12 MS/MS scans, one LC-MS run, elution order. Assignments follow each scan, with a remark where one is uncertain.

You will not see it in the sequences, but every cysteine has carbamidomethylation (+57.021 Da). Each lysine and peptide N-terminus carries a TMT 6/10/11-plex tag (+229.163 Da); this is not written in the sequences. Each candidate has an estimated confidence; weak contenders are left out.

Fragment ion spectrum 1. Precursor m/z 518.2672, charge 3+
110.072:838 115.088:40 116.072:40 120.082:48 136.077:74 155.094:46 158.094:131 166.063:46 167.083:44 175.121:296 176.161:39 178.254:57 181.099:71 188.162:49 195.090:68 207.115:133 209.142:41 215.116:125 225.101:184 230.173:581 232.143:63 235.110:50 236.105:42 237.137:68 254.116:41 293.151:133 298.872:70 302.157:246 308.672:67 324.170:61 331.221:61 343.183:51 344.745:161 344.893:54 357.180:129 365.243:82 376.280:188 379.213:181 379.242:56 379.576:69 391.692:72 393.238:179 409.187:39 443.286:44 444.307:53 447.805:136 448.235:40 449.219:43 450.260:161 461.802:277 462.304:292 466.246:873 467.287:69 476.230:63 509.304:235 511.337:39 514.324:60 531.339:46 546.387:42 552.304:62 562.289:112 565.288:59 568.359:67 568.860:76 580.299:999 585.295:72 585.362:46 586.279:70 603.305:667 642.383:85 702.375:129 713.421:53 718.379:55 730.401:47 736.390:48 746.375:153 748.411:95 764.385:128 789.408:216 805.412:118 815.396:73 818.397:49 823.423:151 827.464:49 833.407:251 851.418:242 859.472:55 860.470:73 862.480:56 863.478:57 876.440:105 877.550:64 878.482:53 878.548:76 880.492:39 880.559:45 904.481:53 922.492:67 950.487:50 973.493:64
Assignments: -
Best candidate: no peptide assigned

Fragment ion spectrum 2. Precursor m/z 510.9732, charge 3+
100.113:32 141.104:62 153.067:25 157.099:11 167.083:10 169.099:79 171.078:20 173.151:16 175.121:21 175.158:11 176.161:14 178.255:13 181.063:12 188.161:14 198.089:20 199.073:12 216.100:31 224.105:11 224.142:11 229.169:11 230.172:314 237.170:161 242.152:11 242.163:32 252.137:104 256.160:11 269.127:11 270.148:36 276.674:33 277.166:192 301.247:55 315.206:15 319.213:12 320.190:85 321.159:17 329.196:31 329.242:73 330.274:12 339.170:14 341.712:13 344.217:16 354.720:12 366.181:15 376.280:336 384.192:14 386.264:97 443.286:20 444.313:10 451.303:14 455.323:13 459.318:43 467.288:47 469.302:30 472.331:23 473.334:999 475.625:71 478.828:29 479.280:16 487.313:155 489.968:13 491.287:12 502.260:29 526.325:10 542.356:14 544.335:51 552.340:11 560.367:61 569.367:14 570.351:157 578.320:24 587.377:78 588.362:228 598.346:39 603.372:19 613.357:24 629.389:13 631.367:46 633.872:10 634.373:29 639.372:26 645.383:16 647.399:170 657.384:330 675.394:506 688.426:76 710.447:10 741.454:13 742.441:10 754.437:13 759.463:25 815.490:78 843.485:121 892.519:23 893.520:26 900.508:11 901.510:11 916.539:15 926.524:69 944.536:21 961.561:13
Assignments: {"376.280": "y1", "473.334": "y2", "237.170": "y2(2+)", "587.377": "y3", "688.426": "y4", "759.463": "y5", "329.242": "b1", "386.264": "b2", "487.313": "b3", "588.362": "b4", "675.394": "b5", "843.485": "b7", "944.536": "b8", "455.323": "y2-18", "569.367": "y3-18", "741.454": "y5-18", "742.441": "y5-17", "469.302": "b3-18", "570.351": "b4-18", "657.384": "b5-18", "754.437": "b6-18", "926.524": "b8-18", "301.247": "a1", "459.318": "a3", "560.367": "a4", "647.399": "a5", "815.490": "a7", "916.539": "a8", "141.104": "int PA-28", "169.099": "int PA", "198.089": "int TN-18", "216.100": "int TN", "252.137": "int PAT-18", "270.148": "int PAT", "384.192": "int PATN", "230.172": "tag ion"}
Best candidate: VGTTSPATNPK
P(correct): 99%
Chemical formula: C61[13C]8H117N15[15N]2O21
Explained intensity: 76%
Bonds covered: 10 of 10
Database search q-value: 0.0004
Protein match: Prepilin-type N-terminal cleavage/methylation domain-containing protein (Dhaf_3556, B8FQB3)
Taxon: Desulfitobacterium hafniense

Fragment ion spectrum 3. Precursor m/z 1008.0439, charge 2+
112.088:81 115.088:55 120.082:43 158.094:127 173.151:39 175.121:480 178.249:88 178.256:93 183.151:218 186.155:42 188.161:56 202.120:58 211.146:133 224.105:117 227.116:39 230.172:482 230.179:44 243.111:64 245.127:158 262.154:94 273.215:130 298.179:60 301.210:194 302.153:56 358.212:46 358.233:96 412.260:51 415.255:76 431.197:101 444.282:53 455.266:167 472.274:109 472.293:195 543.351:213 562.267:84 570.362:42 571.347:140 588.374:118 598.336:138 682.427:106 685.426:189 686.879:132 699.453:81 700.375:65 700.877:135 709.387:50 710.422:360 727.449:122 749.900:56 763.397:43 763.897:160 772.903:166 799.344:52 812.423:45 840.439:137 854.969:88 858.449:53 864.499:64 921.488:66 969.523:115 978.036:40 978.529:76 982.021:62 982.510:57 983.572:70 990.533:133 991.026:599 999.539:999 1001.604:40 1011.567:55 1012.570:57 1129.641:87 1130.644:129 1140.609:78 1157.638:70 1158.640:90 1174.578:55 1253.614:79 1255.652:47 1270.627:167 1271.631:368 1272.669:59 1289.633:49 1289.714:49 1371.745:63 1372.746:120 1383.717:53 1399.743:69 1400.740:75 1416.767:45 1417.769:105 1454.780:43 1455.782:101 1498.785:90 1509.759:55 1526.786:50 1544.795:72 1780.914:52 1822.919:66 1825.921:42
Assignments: -
Best candidate: unknown

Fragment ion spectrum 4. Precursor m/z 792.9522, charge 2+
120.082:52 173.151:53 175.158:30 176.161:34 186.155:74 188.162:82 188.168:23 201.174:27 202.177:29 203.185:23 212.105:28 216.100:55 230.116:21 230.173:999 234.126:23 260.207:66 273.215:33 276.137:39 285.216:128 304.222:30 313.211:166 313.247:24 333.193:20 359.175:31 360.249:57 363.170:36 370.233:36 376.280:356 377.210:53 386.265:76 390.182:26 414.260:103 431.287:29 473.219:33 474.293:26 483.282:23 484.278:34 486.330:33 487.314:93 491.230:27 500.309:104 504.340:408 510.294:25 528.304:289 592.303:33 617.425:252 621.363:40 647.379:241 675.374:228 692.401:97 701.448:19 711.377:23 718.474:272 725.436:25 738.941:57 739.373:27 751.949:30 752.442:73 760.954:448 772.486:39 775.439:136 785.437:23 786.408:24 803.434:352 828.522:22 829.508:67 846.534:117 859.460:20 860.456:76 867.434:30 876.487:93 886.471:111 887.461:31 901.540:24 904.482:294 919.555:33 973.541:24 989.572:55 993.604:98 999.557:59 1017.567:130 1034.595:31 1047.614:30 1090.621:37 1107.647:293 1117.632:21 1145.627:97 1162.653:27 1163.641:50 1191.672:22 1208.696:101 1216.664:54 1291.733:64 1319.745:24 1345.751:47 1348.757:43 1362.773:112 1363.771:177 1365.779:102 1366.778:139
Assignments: {"376.280": "y1", "504.340": "y2", "617.425": "y3", "718.474": "y4", "846.534": "y5", "993.604": "y6", "1107.647": "y7", "1208.696": "y8", "377.210": "b1", "592.303": "b3", "739.373": "b4", "867.434": "b5", "486.330": "y2-18", "487.314": "y2-17", "701.448": "y4-17", "828.522": "y5-18", "829.508": "y5-17", "1090.621": "y7-17", "1191.672": "y8-17", "414.260": "b2-64", "528.304": "b3-64", "675.374": "b4-64", "803.434": "b5-64", "904.482": "b6-64", "1017.567": "b7-64", "1145.627": "b8-64", "711.377": "a4", "760.954": "precursor-64(2+)", "363.170": "int TNF", "390.182": "int NFQ", "491.230": "int TNFQ", "120.082": "F immonium", "230.173": "tag ion"}
Best candidate: M[Oxidation]TNFQTIQK
P(correct): 99%
Chemical formula: C64[13C]8H119N15[15N]2O20S
Explained intensity: 59%
Bonds covered: 8 of 8
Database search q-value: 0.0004
Protein match: Small ribosomal subunit protein uS2 (rpsB, B8FRG5)
Taxon: Desulfitobacterium hafniense

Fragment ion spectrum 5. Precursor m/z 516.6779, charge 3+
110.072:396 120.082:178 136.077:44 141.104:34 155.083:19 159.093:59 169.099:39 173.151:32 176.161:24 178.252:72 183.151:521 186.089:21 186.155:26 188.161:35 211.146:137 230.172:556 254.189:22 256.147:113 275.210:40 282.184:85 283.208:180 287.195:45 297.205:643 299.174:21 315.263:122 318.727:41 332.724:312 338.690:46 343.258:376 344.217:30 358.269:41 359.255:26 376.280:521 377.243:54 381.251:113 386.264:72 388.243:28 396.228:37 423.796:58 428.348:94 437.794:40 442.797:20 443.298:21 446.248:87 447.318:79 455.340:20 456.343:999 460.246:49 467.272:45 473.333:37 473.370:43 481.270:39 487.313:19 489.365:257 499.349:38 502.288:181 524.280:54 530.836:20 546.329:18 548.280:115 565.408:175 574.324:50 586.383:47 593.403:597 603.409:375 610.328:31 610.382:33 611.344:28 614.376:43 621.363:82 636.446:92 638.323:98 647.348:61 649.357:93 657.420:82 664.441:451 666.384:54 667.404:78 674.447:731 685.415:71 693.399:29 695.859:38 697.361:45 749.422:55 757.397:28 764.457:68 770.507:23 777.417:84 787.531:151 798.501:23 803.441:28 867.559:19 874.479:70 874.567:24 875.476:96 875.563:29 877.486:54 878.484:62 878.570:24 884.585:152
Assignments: {"376.280": "y1", "489.365": "y2", "603.409": "y3", "674.447": "y4", "787.531": "y5", "884.585": "y6", "442.797": "y6(2+)", "343.258": "b1", "456.343": "b2", "593.403": "b3", "297.205": "b3(2+)", "664.441": "b4", "332.724": "b4(2+)", "381.251": "b5(2+)", "437.794": "b6(2+)", "358.269": "y1-18", "359.255": "y1-17", "586.383": "y3-17", "657.420": "y4-17", "770.507": "y5-17", "867.559": "y6-17", "315.263": "a1", "428.348": "a2", "565.408": "a3", "636.446": "a4", "141.104": "int AP-28", "169.099": "int AP", "183.151": "int PI-28", "186.089": "int AN", "211.146": "int PI", "282.184": "int API", "299.174": "int IAN", "396.228": "int PIAN", "110.072": "H immonium", "230.172": "tag ion", "443.298": "y6(2+) 13C"}
Best candidate: LLHAPIANLK
P(correct): 99%
Chemical formula: C67[13C]8H128N16[15N]2O16
Explained intensity: 70%
Bonds covered: 9 of 9
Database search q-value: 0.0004
Protein match: Glutamyl-tRNA reductase (hemA, B8G2M3)
Taxon: Desulfitobacterium hafniense

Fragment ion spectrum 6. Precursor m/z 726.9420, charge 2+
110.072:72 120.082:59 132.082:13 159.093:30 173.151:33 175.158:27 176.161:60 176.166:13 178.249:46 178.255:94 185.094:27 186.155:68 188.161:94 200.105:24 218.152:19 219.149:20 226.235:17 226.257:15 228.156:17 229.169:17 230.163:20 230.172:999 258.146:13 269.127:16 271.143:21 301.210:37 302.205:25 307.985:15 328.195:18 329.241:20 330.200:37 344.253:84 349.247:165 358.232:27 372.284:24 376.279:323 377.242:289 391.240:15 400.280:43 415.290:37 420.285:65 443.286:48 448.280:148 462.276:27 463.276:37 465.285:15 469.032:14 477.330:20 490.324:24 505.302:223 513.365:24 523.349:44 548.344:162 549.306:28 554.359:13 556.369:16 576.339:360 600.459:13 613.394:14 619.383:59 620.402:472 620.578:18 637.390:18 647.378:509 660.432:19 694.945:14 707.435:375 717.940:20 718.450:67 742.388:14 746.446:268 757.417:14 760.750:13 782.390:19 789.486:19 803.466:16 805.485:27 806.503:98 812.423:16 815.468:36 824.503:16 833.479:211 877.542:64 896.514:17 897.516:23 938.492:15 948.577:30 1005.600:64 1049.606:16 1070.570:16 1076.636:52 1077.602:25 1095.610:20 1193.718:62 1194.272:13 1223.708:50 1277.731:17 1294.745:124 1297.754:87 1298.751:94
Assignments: {"376.279": "y1", "523.349": "y2", "620.402": "y3", "707.435": "y4", "806.503": "y5", "877.542": "y6", "948.577": "y7", "1005.600": "y8", "1076.636": "y9", "377.242": "b1", "448.280": "b2", "505.302": "b3", "576.339": "b4", "647.378": "b5", "746.446": "b6", "833.479": "b7", "1077.602": "b9", "815.468": "b7-18", "349.247": "a1", "420.285": "a2", "548.344": "a4", "619.383": "a5", "718.450": "a6", "805.485": "a7", "1049.606": "a9", "717.940": "precursor-18(2+)", "185.094": "int SP", "200.105": "int AGA", "258.146": "int AVS", "271.143": "int AGAA", "120.082": "F immonium", "230.172": "tag ion"}
Best candidate: FAGAAVSPFK
P(correct): 99%
Chemical formula: C64[13C]8H111N13[15N]2O16
Explained intensity: 72%
Bonds covered: 9 of 9
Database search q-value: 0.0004
Protein match: Methylenetetrahydrofolate reductase (Dhaf_0077, B8FY41)
Taxon: Desulfitobacterium hafniense

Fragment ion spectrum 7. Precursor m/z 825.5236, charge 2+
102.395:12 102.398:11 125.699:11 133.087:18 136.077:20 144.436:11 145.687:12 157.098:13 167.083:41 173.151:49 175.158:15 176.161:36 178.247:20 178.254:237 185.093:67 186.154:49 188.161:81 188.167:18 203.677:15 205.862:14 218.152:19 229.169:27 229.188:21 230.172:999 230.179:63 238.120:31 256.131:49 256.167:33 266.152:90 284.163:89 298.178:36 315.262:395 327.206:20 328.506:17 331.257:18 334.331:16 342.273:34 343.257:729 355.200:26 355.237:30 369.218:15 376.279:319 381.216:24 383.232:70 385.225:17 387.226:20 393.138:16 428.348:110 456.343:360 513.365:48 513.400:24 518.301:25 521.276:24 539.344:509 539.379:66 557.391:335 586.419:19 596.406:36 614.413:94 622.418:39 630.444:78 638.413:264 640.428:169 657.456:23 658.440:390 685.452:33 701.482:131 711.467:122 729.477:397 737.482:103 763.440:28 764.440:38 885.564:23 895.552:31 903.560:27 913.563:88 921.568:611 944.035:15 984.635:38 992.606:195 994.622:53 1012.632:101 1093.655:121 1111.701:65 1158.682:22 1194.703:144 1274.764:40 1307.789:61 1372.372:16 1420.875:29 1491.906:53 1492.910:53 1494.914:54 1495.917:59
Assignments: {"376.279": "y1", "539.344": "y2", "638.413": "y3", "737.482": "y4", "921.568": "y6", "992.606": "y7", "1093.655": "y8", "1194.703": "y9", "1307.789": "y10", "343.257": "b1", "456.343": "b2", "557.391": "b3", "658.440": "b4", "729.477": "b5", "913.563": "b7", "1012.632": "b8", "1111.701": "b9", "1274.764": "b10", "903.560": "y6-18", "539.379": "b3-18", "640.428": "b4-18", "711.467": "b5-18", "895.552": "b7-18", "994.622": "b8-18", "315.262": "a1", "428.348": "a2", "630.444": "a4", "701.482": "a5", "885.564": "a7", "984.635": "a8", "157.098": "int PS-28", "167.083": "int PS-18", "185.093": "int PS", "238.120": "int APS-18", "256.131": "int APS", "266.152": "int PSV-18", "284.163": "int PSV", "355.200": "int APSV", "383.232": "int PSVV", "387.226": "int ITTA", "136.077": "Y immonium", "230.172": "tag ion"}
Best candidate: LITTAPSVVYK
P(correct): 99%
Chemical formula: C72[13C]8H134N14[15N]2O20
Explained intensity: 81%
Bonds covered: 9 of 10
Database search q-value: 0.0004
Protein match: Elongation factor 4 (lepA, B8FUP2)
Taxon: Desulfitobacterium hafniense

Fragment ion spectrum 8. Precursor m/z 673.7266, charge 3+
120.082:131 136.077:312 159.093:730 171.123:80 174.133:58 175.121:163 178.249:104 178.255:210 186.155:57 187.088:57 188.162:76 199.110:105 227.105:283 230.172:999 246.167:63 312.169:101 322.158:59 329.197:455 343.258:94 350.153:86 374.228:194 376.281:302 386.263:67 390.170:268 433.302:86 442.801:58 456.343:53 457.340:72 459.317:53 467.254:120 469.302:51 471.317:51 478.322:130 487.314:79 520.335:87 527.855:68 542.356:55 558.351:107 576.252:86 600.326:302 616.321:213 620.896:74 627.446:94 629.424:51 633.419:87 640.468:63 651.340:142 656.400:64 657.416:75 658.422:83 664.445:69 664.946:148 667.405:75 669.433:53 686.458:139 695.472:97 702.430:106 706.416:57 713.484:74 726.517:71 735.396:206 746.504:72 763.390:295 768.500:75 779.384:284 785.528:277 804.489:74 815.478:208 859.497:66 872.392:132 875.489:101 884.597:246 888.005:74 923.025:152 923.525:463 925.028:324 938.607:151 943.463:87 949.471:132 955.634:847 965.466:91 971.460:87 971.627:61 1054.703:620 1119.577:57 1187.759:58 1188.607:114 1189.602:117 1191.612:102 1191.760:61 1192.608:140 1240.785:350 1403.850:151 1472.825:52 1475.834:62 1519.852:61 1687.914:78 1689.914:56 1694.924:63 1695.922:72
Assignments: {"175.121": "y1", "329.197": "y3", "686.458": "y4", "785.528": "y5", "884.597": "y6", "442.801": "y6(2+)", "955.634": "y7", "478.322": "y7(2+)", "1054.703": "y8", "527.855": "y8(2+)", "1240.785": "y9", "620.896": "y9(2+)", "1403.850": "y10", "702.430": "y10(2+)", "374.228": "b2", "616.321": "b4", "779.384": "b5", "965.466": "b6", "923.025": "b13(2+)", "312.169": "y3-17", "669.433": "y4-17", "768.500": "y5-17", "938.607": "y7-17", "322.158": "int YW-28", "350.153": "int YW", "457.340": "int VK", "627.446": "int AVVK", "136.077": "Y immonium", "159.093": "W immonium", "230.172": "tag ion"}
Best candidate: GSP[Oxidation]EYWVAVVKPGR
P(correct): 75%
Lower-ranked matches: something unlisted (prob. 25%)

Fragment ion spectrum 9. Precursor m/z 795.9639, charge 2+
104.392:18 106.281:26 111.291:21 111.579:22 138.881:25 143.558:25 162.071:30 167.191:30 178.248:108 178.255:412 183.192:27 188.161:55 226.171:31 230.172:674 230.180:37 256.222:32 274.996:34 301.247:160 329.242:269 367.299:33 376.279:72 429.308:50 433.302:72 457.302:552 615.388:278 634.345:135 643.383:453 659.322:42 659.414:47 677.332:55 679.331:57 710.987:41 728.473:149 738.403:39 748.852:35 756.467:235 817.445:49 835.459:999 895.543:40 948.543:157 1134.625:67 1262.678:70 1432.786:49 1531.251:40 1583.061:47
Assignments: {"376.279": "y1", "433.302": "y2", "738.403": "y4", "835.459": "y5", "948.543": "y6", "1134.625": "y7", "1262.678": "y8", "329.242": "b1", "457.302": "b2", "643.383": "b3", "756.467": "b4", "634.345": "y3-17", "817.445": "y5-18", "301.247": "a1", "429.308": "a2", "615.388": "a3", "728.473": "a4", "230.172": "tag ion"}
Best candidate: VQWIPSW[Dioxidation]GK
P(correct): 90%
Chemical formula: C70[13C]8H117N15[15N]2O18
Explained intensity: 76%
Bonds covered: 7 of 8
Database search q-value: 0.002
Protein match: Isoleucine--tRNA ligase (ileS, B8FT35)
Taxon: Desulfitobacterium hafniense

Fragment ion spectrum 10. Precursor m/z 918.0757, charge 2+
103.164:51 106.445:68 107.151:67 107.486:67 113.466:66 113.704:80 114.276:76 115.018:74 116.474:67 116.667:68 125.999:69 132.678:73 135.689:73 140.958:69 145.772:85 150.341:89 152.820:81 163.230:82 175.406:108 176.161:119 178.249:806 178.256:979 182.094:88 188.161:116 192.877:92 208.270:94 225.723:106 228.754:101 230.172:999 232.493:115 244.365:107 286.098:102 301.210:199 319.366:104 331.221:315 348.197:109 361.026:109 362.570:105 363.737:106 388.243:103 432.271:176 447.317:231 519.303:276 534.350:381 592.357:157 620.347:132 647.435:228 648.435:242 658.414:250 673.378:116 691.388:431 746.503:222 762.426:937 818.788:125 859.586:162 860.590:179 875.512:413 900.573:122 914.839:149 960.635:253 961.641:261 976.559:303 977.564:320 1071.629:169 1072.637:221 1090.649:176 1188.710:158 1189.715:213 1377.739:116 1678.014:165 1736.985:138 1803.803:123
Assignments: {"447.317": "y2", "534.350": "y3", "647.435": "y4", "746.503": "y5", "859.586": "y6", "960.635": "y7", "331.221": "b1", "432.271": "b2", "519.303": "b3", "620.347": "b4", "691.388": "b5", "762.426": "b6", "875.512": "b7", "976.559": "b8", "1188.710": "b10", "673.378": "b5-18", "1071.629": "b9-18", "592.357": "a4", "230.172": "tag ion", "860.590": "y6 13C", "961.641": "y7 13C", "977.564": "b8 13C", "1072.637": "b9-18 13C", "1189.715": "b10 13C"}
Best candidate: TTSTAAITLVLSKA
P(correct): 99%
Chemical formula: C76[13C]8H149N17[15N]2O25
Explained intensity: 52%
Bonds covered: 12 of 13
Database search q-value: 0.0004
Protein match: Elongation factor Tu (tuf, B8G1W4)
Taxon: Desulfitobacterium hafniense

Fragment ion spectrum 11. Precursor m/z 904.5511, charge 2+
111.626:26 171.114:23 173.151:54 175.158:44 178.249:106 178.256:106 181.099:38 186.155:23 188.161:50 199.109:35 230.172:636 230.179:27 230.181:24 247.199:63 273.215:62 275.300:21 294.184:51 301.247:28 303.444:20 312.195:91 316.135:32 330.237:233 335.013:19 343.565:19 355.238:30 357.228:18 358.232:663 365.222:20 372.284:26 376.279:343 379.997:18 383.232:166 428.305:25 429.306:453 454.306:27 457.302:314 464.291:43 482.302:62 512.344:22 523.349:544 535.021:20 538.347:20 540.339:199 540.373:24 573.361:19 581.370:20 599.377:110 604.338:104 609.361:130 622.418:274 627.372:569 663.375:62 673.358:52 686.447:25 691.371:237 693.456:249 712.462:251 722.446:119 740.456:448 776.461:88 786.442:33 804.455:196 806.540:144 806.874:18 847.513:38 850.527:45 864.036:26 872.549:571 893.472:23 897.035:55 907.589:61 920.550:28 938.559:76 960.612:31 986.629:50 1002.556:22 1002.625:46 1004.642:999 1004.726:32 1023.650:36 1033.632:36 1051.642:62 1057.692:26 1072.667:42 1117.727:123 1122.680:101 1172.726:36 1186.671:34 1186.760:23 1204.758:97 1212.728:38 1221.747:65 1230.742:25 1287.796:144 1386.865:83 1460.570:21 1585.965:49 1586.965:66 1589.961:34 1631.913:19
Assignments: {"376.279": "y1", "523.349": "y2", "622.418": "y3", "693.456": "y4", "806.540": "y5", "907.589": "y6", "1004.642": "y7", "1117.727": "y8", "1204.758": "y9", "358.232": "b1", "457.302": "b2", "604.338": "b3", "691.371": "b4", "804.455": "b5", "1002.556": "b7", "1186.671": "b9", "986.629": "y7-18", "1186.760": "y9-18", "1287.796": "y10-64", "1386.865": "y11-64", "540.339": "b3-64", "627.372": "b4-64", "673.358": "b4-18", "740.456": "b5-64", "786.442": "b5-18", "938.559": "b7-64", "1051.642": "b8-64", "1122.680": "b9-64", "1221.747": "b10-64", "330.237": "a1", "429.306": "a2", "663.375": "a4", "776.461": "a5", "872.549": "precursor-64(2+)", "171.114": "int AV", "181.099": "int PT-18", "199.109": "int PT", "294.184": "int IPT-18", "312.195": "int IPT", "383.232": "int PTLA", "482.302": "int PTLAV", "230.172": "tag ion"}
Best candidate: QVM[Oxidation]SIPTLAVFK
P(correct): 99%
Chemical formula: C78[13C]8H144N16[15N]2O21S
Explained intensity: 78%
Bonds covered: 11 of 11
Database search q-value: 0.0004
Protein match: Thioredoxin (Dhaf_3584, B8FQR4)
Taxon: Desulfitobacterium hafniense

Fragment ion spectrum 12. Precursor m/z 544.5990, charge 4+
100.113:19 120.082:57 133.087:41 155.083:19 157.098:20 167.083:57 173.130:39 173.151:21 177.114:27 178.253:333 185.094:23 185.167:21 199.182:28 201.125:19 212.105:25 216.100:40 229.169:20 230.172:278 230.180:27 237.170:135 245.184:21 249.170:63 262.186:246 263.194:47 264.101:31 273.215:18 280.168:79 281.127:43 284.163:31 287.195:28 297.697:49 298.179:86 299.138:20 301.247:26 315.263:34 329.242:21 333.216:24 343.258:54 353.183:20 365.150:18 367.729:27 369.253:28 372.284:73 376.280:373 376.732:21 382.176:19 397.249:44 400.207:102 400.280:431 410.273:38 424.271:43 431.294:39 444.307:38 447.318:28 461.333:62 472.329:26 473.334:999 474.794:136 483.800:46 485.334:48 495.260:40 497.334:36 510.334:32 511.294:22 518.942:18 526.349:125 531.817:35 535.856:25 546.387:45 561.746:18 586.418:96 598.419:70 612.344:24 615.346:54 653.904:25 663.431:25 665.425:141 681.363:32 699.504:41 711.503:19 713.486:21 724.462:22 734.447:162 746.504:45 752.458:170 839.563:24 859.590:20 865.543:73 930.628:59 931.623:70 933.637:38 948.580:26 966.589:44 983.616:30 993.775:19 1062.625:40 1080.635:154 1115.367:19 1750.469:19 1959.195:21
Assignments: {"376.280": "y1", "473.334": "y2", "237.170": "y2(2+)", "586.418": "y3", "699.504": "y4", "287.195": "b1", "400.280": "b2", "497.334": "b3", "665.425": "b5", "752.458": "b6", "865.543": "b7", "966.589": "b8", "1080.635": "b9", "734.447": "b6-18", "948.580": "b8-18", "1062.625": "b9-18", "372.284": "a2", "724.462": "a6", "157.098": "int PS-28", "167.083": "int PS-18", "173.130": "int SI-28", "185.094": "int PS", "201.125": "int SI", "212.105": "int NP", "216.100": "int TN", "280.168": "int PSL-18", "281.127": "int NPS-18", "298.179": "int PSL", "299.138": "int NPS", "353.183": "int PPAS", "397.249": "int PSLV", "510.334": "int PSLVI", "230.172": "tag ion"}
Best candidate: GLPPASITNPSLVIIPK
P(correct): 99%
Chemical formula: C96[13C]8H177N21[15N]2O26
Explained intensity: 57%
Bonds covered: 12 of 16
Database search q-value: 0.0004
Protein match: 4Fe-4S ferredoxin iron-sulfur binding domain protein (Dhaf_3360, B8G2M8)
Taxon: Desulfitobacterium hafniense

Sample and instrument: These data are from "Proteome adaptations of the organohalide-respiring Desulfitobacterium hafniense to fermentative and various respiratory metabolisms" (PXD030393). Species sampled: Desulfitobacterium hafniense DCB-2. Recorded for this sample: strain: DCB-2; material: cells; extract: OFF-Gel peptide fraction; fraction: 12. Cleavage enzyme: trypsin. Run on Orbitrap Fusion Lumos, fragmented with HCD.